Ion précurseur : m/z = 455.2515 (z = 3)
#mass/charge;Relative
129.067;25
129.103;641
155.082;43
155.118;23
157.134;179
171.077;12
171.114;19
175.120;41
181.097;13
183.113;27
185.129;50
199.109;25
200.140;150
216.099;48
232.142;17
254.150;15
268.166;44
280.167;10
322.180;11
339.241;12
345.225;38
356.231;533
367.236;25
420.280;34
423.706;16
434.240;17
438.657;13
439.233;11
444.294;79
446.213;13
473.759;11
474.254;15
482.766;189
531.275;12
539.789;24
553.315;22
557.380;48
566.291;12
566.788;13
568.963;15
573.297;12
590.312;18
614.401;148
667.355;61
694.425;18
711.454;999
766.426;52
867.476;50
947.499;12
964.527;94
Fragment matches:
* 482.766 = y8++
* 157.134 = a2+
* 964.527 = y8+
* 667.355 = y5+
* 766.426 = y6+
* 185.129 = b2+
* 867.476 = y7+
* 268.166 = b3-H2O+
* 175.120 = y1+
* 539.789 = y9++
* 553.315 = y4+
* 590.312 = y10++
* 434.240 = y7++
* 474.254 = y8-NH3++
* 531.275 = y9-NH3++
* 947.499 = y8-NH3+
* 473.759 = y8-H2O++
Potential peptides: {"AITNPTVNSYKR": "high"}
Chemical formula: C59H98N18O19 | Calculated mass: 1362.7256 Da | Intensity explained: 22% | Backbone bonds with an ion: 8 of 11 | Neutral mass: 1362.733 Da | Order taken from the database: A1-I2, S9-K11

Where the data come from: The sample is from Desulfofundulus sp. TPOSR. Sample conditions: strain: TPOSR (DSM 110707); genome: GCF_011393055.1; material: cells; treatment: lactate (20 mM) as electron donor; time: mid-exponential phase. Proteolysis was carried out with trypsin. The spectra come from Orbitrap Exploris 480, and fragmentation was by HCD.